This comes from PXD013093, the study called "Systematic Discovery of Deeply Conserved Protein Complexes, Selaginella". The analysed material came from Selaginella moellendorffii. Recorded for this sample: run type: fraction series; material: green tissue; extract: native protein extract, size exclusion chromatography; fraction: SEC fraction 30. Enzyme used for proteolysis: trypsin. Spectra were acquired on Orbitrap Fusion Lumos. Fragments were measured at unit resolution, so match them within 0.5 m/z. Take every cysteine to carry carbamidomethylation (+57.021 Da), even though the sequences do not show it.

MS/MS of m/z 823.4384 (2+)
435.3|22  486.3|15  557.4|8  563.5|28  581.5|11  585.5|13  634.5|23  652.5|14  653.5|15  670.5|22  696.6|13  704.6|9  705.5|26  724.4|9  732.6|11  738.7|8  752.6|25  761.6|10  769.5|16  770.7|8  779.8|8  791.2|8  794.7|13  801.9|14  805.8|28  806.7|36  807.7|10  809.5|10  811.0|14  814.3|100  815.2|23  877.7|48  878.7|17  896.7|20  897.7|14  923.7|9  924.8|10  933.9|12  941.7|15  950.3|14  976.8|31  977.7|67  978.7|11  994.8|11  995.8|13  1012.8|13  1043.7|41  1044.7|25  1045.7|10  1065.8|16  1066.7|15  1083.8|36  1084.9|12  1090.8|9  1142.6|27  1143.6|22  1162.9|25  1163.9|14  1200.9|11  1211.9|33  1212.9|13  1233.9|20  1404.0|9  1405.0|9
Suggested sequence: ANGGLAWVATAAKPVGY
Estimated confidence: 0.99
Calculated mass: 1644.8624 Da; Precursor mass error: -0.1 ppm; Bond coverage: 10 of 16; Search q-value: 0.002; Measured neutral mass: 1644.862 Da; Order taken from the database: A1-G3, G4-L5, P14-Y17
Peak identities: precursor-H2O^2 814.3, y9 877.7, y8 806.7, b12 1083.8, b13 1211.9, y10 976.8, y5 563.5, y7 705.5, b8-NH3 752.6, y11 1162.9, y6 634.5, y4 435.3, b7 670.5, y12 1233.9, y9 isotope 878.7, b8 769.5, b12-H2O 1065.8, b7-NH3 653.5, b10 941.7, b7-H2O 652.5, y11 isotope 1163.9, b13 isotope 1212.9, b11 1012.8, b11-NH3 995.8, b12 isotope 1084.9, b11-H2O 994.8, y8 isotope 807.7, b10-H2O 923.7, y14 isotope 1405.0, y14 1404.0